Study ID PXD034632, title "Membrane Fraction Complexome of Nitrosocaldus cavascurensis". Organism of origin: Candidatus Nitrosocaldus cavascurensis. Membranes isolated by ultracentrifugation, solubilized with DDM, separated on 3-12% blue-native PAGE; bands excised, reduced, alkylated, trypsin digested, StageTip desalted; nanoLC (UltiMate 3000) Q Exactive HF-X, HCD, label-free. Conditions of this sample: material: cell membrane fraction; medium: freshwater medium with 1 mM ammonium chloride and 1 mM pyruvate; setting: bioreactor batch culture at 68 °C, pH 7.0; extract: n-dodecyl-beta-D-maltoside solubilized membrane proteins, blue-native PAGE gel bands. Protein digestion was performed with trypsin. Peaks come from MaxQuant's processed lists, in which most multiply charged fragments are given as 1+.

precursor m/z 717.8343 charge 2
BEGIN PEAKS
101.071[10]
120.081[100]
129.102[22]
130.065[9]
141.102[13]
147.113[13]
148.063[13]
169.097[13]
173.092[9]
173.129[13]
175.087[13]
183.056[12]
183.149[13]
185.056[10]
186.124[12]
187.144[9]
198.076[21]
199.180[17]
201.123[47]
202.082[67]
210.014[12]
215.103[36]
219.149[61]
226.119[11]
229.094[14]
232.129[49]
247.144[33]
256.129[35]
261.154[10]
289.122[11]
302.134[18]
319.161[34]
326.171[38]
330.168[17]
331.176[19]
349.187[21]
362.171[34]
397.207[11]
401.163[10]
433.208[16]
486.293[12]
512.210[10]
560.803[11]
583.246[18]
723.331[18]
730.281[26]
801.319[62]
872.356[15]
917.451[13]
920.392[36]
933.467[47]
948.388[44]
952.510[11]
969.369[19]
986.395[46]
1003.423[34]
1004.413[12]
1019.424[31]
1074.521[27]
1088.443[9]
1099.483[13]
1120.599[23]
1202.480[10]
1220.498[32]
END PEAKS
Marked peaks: [(232.129, "y2 +NV"), (319.161, "y3 +S"), (247.144, "b2 +VF"), (362.171, "b3 +D"), (433.208, "b4 +A"), (1003.423, "b9"), (215.103, "y2-NH3"), (302.134, "y3-NH3"), (872.356, "b8-NH3"), (986.395, "b9-NH3"), (1099.483, "b10-NH3"), (219.149, "a2"), (120.081, "imm F")]
Suggested sequence: VFDANNNNNISNV (confidence 99%)
Formula: C59H91N19O23
Mass error: +0.4 ppm
Bonds covered: 6 of 12
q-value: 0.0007
Protein's organism: Candidatus Nitrosocaldus
Observed mass: 1433.654 Da
Termini: one end was not made by the enzyme